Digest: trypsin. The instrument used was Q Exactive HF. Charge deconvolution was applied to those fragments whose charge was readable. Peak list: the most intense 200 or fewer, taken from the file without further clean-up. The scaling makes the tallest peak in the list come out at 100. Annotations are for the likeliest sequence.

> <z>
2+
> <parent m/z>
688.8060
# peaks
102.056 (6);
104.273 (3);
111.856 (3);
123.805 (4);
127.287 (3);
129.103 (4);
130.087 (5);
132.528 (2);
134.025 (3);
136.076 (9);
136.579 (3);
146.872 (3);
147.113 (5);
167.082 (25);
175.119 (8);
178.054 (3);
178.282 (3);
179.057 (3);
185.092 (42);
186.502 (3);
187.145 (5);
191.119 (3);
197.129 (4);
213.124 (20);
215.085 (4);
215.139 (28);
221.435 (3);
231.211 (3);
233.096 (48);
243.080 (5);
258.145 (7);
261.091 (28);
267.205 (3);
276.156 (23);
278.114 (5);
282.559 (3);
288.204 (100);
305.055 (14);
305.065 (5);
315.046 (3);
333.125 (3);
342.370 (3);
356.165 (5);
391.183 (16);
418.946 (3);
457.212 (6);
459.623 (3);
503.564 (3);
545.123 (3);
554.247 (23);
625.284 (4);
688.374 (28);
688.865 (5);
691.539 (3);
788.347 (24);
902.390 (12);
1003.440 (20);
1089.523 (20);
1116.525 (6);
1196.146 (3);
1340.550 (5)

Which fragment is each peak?
102.056 [a1+] | 129.103 [y1-H2O+] | 130.087 [y1-NH3+] | 136.076 [imm(Y)] | 147.113 [y1+] | 187.145 [internal-LT-CO] | 197.129 [internal-LT-H2O] | 215.139 [internal-LT] | 233.096 [a2+] | 243.080 [b2-H2O+] | 258.145 [y2-H2O+] | 261.091 [b2+] | 276.156 [y2+] | 278.114 [internal-NY] | 356.165 [b3-H2O+] | 391.183 [y3+] | 457.212 [b4-H2O+] | 554.247 [y4+] | 625.284 [y5+] | 788.347 [y6+] | 902.390 [y7+] | 1003.440 [y8+] | 1116.525 [y9+]

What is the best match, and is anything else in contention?
  EMLTNYAYDEK [99%]

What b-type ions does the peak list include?
b2.

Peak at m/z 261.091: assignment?
The peak at m/z 261.091 is assigned to b2+, which represents the first 2 residues (EM), charge 1+.